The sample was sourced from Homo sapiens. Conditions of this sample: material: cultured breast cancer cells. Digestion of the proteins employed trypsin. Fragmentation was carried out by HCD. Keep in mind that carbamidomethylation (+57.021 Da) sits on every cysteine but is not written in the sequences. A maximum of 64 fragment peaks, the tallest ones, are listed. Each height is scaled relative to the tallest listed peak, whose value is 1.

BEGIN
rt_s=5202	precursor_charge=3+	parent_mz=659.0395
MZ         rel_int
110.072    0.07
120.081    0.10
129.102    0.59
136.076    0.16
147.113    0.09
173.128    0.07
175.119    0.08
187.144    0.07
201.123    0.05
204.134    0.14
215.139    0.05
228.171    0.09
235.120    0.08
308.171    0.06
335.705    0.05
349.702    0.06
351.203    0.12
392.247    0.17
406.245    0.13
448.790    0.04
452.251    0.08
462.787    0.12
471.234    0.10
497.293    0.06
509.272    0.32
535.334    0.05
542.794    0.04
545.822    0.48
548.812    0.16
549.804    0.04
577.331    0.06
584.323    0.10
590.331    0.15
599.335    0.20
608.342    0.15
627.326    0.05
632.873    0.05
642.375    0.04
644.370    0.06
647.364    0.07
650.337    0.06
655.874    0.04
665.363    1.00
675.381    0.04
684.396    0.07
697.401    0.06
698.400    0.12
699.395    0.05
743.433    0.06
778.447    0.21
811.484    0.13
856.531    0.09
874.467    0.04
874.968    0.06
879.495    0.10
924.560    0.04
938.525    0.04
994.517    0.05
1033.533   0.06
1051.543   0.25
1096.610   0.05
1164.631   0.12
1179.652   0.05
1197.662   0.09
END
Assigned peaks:
* 110.072 = imm H
* 120.081 = imm F
* 129.102 = y1-H2O+
* 136.076 = imm Y
* 147.113 = y1+
* 187.144 = internal TL-CO
* 204.134 = y2+
* 215.139 = internal TL
* 228.171 = b2+
* 308.171 = internal IGH
* 349.702 = b6++
* 351.203 = y3+
* 406.245 = b7++
* 452.251 = y4+
* 462.787 = b8++
* 471.234 = internal IGHY
* 509.272 = y5+
* 535.334 = b5+
* 548.812 = b10++
* 590.331 = y6-H2O+
* 599.335 = b11++
* 608.342 = y6+
* 655.874 = b12++
* 665.363 = y7+
* 675.381 = b13-H2O++
* 698.400 = b6+
* 778.447 = y8+
* 811.484 = b7+
* 874.467 = y17++
* 874.968 = y17++ iso1
* 879.495 = y9+
* 924.560 = b8+
* 938.525 = y18++
* 994.517 = y10+
* 1033.533 = y11-H2O+
* 1051.543 = y11+
* 1096.610 = b10+
* 1164.631 = y12+
* 1179.652 = b11-H2O+
* 1197.662 = b11+
Likeliest peptide: VKIGHYILGDTLGVGTFGK (high, 99%)
Modifications: none | Molecular formula: C92H147N23O25 | Monoisotopic mass: 1974.0938 Da | Mass error: +1.4 ppm | Cleavages seen: 16 of 18 | Neutral mass: 1974.097 Da | Order not fixed by the main ion series: I3-H5